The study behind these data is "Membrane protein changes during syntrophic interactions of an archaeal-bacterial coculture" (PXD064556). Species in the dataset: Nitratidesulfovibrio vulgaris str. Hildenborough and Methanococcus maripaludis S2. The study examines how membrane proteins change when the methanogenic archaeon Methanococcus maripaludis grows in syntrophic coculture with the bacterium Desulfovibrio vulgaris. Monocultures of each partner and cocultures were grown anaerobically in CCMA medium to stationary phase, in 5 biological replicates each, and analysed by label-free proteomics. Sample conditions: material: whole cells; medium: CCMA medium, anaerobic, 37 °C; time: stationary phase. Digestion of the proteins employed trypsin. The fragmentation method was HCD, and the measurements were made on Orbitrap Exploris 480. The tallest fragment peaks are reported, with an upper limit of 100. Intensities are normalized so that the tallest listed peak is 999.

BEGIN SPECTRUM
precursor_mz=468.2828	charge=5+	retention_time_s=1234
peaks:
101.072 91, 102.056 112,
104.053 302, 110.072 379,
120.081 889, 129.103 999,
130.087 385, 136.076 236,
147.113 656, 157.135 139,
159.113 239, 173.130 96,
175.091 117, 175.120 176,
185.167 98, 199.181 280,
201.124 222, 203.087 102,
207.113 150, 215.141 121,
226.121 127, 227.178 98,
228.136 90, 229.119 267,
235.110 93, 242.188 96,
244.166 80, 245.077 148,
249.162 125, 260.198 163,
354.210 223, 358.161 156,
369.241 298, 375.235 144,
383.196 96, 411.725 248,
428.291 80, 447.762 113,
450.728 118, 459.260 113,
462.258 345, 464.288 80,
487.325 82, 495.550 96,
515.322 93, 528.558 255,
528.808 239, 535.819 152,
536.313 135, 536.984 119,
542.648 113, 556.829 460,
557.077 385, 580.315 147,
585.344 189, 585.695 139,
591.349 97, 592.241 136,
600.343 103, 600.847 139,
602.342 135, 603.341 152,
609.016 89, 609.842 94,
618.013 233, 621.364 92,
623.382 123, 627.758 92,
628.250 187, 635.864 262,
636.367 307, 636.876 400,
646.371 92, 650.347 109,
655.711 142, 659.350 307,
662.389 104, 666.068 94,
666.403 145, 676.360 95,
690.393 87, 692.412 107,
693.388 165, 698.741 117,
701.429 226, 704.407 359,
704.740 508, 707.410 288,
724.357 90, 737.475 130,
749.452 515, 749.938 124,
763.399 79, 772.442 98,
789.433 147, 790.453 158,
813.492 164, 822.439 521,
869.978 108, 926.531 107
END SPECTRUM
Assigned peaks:
- y1, 147.113
- y2, 260.198
- y4, 487.325
- y4^2, 244.166
- y6, 737.475
- y6^2, 369.241
- y11^2, 636.876
- y14^2, 813.492
- y14^3, 542.648
- y15^3, 585.344
- y17^3, 666.068
- y18^3, 704.407
- b2, 227.178
- b17^3, 655.711
- b18^3, 693.388
- y1-18, 129.103
- y1-17, 130.087
- y2-18, 242.188
- a2, 199.181
- IDE internal, 358.161
- immonium Q, 101.072
- immonium E, 102.056
- immonium H, 110.072
- y17^3 isotope, 666.403
- y18^3 isotope, 704.740
Interpretation: IIDELKKPQPTISHHLNILK
Confidence in the match: very high
Alternative assignments: -
Chemical formula: C107H181N29O29; Calculated monoisotopic mass: 2336.3580 Da; Precursor mass error: +8.4 ppm; Matched intensity: 32%; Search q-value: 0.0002; Species: Methanococcus maripaludis; Neutral mass: 2336.378 Da; Residues whose order the peaks leave open: E4-L5, K7-Q9, P10-H14, H15-L16